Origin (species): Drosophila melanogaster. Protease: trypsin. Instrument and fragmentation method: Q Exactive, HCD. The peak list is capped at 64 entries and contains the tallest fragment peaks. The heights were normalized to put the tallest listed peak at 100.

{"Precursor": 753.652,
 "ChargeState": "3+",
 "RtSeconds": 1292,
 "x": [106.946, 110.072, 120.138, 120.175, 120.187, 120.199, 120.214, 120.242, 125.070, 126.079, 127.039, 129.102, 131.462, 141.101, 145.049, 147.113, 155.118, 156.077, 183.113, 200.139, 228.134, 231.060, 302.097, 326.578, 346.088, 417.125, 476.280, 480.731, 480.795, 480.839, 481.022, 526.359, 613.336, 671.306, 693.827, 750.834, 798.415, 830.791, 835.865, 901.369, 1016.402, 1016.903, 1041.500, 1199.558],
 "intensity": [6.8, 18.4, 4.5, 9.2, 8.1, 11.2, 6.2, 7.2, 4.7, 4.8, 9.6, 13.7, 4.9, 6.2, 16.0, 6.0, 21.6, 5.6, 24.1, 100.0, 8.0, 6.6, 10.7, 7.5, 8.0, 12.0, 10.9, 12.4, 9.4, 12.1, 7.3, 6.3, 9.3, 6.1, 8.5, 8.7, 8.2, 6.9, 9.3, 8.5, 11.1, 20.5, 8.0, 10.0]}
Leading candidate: NIDDDADDADSADQGQHNSKK
P(correct): 90%
Modified residues: none
Share of listed intensity explained: 54%
Organism: Drosophila melanogaster
Measured neutral mass: 2257.934 Da
Residues the ladder does not order: N1-I2, D5-D7, D8-D10, S11-A12, D13-Q14, G15-Q16, N18-K20
Peak labels: 110.07 (H immonium); 129.10 (y1-H2O); 147.11 (y1); 200.14 (a2); 228.13 (b2); 231.06 (internal DD); 302.10 (internal DDA); 346.09 (internal DDD); 417.13 (internal DDDA); 476.28 (y4); 613.34 (y5); 750.83 (y14 2+); 798.42 (y7); 901.37 (y17 2+); 1016.40 (y19 2+); 1016.90 (y19 2+ M+1); 1041.50 (y9); 1199.56 (y11)